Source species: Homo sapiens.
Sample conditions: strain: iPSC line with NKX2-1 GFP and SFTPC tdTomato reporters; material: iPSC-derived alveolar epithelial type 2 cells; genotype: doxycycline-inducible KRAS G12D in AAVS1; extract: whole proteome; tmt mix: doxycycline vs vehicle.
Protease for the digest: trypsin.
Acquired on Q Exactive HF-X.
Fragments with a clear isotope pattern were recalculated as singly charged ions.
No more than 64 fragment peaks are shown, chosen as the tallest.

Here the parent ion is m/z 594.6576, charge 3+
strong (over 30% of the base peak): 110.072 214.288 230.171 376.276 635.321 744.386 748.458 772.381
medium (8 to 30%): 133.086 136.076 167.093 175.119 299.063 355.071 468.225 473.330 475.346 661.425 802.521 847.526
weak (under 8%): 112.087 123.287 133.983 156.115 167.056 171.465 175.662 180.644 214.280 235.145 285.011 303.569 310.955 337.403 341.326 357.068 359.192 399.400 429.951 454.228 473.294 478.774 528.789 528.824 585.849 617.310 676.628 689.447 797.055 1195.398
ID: (+229.16)-SSSSGHYVSWVK(+229.16) - confident
PTMs: a TMT 6/10/11-plex tag on the N-terminus and a TMT 6/10/11-plex tag on K12
Theoretical neutral mass: 1780.9514 Da
Precursor error: -0.2 ppm
Cleavages seen: 7 of 11
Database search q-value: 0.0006
Source protein: Ubiquitin carboxyl-terminal hydrolase 14 (USP14, P54578)
Protein positions: 430-441
Organism: Homo sapiens
Stretches of unproven order: S1-G5
Fragment matches:
ion	m/z
immonium H	110.072
immonium Y	136.076
whole tag	230.171
y1	376.276
b7++	468.225
y2	475.346
b5-H2O	617.310
b5	635.321
y3	661.425
a6	744.386
y4	748.458
b6	772.381
y5	847.526